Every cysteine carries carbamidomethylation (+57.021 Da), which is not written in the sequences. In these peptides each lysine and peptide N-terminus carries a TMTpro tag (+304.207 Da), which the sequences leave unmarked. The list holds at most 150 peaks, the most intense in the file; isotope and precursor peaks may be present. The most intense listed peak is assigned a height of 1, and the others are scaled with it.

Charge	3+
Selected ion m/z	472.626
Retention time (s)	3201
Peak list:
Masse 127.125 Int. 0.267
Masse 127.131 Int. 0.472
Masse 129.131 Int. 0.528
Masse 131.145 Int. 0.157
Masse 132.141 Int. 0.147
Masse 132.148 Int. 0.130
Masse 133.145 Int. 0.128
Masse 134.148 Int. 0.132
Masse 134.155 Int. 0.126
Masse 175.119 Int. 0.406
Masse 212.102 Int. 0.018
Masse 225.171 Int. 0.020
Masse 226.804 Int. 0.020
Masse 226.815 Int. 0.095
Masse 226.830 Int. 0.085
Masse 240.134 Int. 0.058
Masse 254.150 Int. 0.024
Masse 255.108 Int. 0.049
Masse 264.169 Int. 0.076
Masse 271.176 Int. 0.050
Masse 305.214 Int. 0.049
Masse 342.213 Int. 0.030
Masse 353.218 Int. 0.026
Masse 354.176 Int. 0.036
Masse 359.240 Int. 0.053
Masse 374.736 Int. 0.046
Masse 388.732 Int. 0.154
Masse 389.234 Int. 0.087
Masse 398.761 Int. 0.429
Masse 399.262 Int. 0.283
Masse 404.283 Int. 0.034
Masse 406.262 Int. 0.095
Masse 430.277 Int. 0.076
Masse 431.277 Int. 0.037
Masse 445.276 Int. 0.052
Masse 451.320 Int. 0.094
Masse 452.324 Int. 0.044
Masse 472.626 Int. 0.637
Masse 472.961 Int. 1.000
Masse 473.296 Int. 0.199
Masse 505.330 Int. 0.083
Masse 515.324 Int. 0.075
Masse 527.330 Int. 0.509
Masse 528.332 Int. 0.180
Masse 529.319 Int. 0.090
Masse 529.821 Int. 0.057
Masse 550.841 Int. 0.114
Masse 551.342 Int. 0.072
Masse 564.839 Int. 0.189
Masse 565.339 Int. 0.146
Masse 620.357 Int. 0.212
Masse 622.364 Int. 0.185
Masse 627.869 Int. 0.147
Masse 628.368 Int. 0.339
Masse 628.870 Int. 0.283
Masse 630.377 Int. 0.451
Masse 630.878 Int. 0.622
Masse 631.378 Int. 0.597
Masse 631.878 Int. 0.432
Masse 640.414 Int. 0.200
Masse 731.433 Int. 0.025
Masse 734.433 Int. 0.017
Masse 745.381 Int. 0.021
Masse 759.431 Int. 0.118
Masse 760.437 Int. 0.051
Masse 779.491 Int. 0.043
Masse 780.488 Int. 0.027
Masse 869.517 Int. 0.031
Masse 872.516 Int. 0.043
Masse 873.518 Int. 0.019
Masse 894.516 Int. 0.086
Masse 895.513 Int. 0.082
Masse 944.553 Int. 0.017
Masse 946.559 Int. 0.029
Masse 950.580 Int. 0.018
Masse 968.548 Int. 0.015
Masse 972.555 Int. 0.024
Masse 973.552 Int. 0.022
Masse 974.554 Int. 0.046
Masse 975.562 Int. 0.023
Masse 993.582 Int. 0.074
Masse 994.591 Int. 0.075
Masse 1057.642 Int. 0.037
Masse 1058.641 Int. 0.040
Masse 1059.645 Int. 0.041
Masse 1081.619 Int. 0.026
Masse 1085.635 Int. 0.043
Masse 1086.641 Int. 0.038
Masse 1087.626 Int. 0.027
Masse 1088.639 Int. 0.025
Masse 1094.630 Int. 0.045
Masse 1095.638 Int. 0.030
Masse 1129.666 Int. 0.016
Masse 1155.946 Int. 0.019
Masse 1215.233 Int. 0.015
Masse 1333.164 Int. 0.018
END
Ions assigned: 472.961 parent 3+ M+1 | 472.626 parent 3+ | 129.131 reporter ion | 527.330 y5 | 127.131 reporter ion | 398.761 y7 2+ | 175.119 y1 | 399.262 y7 2+ M+1 | 127.125 reporter ion | 620.357 b3 | 640.414 y6 | 473.296 parent 3+ M+2 | 564.839 b8 2+ | 528.332 y5 M+1 | 131.145 reporter ion | 388.732 b4 2+ | 132.141 reporter ion | 565.339 b8 2+ M+1 | 134.148 reporter ion | 132.148 reporter ion | 133.145 reporter ion | 134.155 reporter ion | 759.431 b4-NH3 | 406.262 b1 | 529.319 b7 2+ | 389.234 b4 2+ M+1 | 894.516 y8-NH3 | 505.330 b2 | 895.513 y8-NH3 M+1 | 430.277 y4 | 264.169 y5 2+ | 994.591 y9-NH3 M+1 | 993.582 y9-NH3 | 240.134 int. PAA | 529.821 b7 2+ M+1 | 359.240 y3 | 445.276 b5 2+ | 760.437 b4-NH3 M+1 | 271.176 y2-NH3 | 305.214 cleaved tag | 779.491 y7-NH3 | 872.516 b5-NH3 | 1059.645 b7 M+2 | 1058.641 b7 M+1 | 431.277 y4 M+1 | 1057.642 b7 | 342.213 y3-NH3 | 780.488 y7-NH3 M+1 | 353.218 int. LPAA | 873.518 b5-NH3 M+1
Peptide matches:
- TVDRLPAALR	99%
Theoretical neutral mass: 1414.8581 Da; Matched intensity: 65%; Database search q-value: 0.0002; Neutral mass: 1414.856 Da; Order not fixed by the main ion series: none

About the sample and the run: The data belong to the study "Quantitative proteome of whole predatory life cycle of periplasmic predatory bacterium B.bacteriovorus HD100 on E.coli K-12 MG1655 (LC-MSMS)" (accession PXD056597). Sampled organism(s): Bdellovibrio bacteriovorus HD100. Sample details: strain: HD100 and K-12 MG1655; material: cell pellet; genotype: wild type; medium: Ca/HEPES buffer. Digestion protease: trypsin. Spectrometer: Orbitrap Fusion Lumos.